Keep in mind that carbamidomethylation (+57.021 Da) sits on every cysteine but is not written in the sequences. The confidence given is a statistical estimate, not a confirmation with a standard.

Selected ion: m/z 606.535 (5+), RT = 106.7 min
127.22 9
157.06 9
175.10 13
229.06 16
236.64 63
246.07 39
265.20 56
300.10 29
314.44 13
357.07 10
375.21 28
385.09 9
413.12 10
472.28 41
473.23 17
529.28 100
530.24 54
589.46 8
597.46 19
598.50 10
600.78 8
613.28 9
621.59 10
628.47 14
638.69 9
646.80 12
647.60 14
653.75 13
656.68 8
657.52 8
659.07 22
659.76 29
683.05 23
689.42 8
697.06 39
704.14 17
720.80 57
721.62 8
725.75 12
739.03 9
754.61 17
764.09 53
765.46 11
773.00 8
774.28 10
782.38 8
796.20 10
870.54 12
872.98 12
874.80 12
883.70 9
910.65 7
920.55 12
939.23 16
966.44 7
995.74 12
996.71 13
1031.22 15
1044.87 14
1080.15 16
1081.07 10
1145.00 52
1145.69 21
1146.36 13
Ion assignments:
| m/z | ion |
|---|---|
| 157.06 | y1-H2O |
| 175.10 | y1 |
| 229.06 | b2 |
| 236.64 | y4(2+) |
| 246.07 | y2 |
| 265.20 | y5(2+) |
| 300.10 | b3 |
| 375.21 | y3 |
| 413.12 | b4 |
| 472.28 | y4 |
| 473.23 | y4 isotope |
| 529.28 | y5 |
| 597.46 | b11(2+) |
| 613.28 | b6 |
| 628.47 | y6 |
| 646.80 | b12(2+) or y12(2+) |
| 697.06 | y19(3+) or b19(3+) |
| 720.80 | b20(3+) |
| 739.03 | b14(2+) |
| 773.00 | y21(3+) |
| 870.54 | y8 |
| 1044.87 | y19(2+) or b19(2+) |
| 1080.15 | b20(2+) |
| 1145.00 | b21(2+) |
First choice: IDAIEAVTKHDVIAFLTHLAEIVGPEAR
Match confidence: 0.99
Competing matches: none close
PTMs: none
Elemental formula: C137H222N36O41
Calculated mass: 3027.6393 Da
Intensity explained: 54%
Bond coverage: 15 of 27
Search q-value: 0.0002
Precursor neutral mass: 3027.639 Da

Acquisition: Sample origin: Methylorubrum extorquens PA1. Sample details: strain: PA1; material: bacterial cells. The protease here was trypsin. Note that the data were acquired on Orbitrap Fusion with HCD fragmentation. Fragments were measured at unit resolution, so match them within 0.5 m/z.